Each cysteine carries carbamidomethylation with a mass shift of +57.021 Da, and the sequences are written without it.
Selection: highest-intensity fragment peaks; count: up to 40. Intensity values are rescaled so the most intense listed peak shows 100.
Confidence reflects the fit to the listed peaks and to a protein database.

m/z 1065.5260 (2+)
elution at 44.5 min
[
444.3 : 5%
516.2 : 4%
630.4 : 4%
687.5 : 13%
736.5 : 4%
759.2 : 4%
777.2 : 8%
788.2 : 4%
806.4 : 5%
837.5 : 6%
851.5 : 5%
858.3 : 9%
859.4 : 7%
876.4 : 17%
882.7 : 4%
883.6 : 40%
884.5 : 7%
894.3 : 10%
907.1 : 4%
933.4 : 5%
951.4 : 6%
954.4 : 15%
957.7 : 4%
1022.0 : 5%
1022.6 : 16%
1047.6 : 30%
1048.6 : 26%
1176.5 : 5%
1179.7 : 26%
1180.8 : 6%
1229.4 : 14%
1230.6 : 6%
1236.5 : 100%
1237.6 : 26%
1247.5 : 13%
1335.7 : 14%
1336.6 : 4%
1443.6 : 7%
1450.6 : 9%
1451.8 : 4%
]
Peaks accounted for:
y3 +YQK[+6.0201]: 444.3
y5 +SV: 630.4
y6 +G: 687.5
y8 +PV: 883.6
y9 +A: 954.4
y11 +PQ: 1179.7
y12 +G: 1236.5
y13 +V: 1335.7
y14 +D: 1450.6
y17++ +SFQ: 907.1
y18++ +T: 957.7
b8: 894.3
b9 +G: 951.4
b11 +PQ: 1176.5
b12 +A: 1247.5
b14 +PV: 1443.6
b7-H2O: 777.2
b8-H2O: 876.4
b9-H2O: 933.4
b12-H2O: 1229.4
y8 iso1: 884.5
y11 iso1: 1180.8
y12 iso1: 1237.6
y13 iso1: 1336.6
y14 iso1: 1451.8
Match: ESTSFQDVGPQAPVGSVYQK[+6.0201]
How sure: very strong, 99%
Modifications: a heavy SILAC label on K20 | Error: +0.1 ppm | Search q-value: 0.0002 | Precursor neutral mass: 2129.037 Da | Residues whose order the peaks leave open: E1-S2, S4-Q6, P10-Q11, P13-V14, S16-V17, Y18-K20

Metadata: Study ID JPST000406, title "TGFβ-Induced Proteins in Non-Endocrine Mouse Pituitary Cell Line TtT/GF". Sampled organism(s): Mus musculus. Recorded for this sample: strain: TtT/GF; material: cultured cells; silac mix: vehicle (light) and SB431542 TGFβ receptor I inhibitor (heavy); fraction: fraction 2. Proteolysis: trypsin. Spectra from LTQ Orbitrap. The fragment scans are low resolution (about ±0.5 m/z).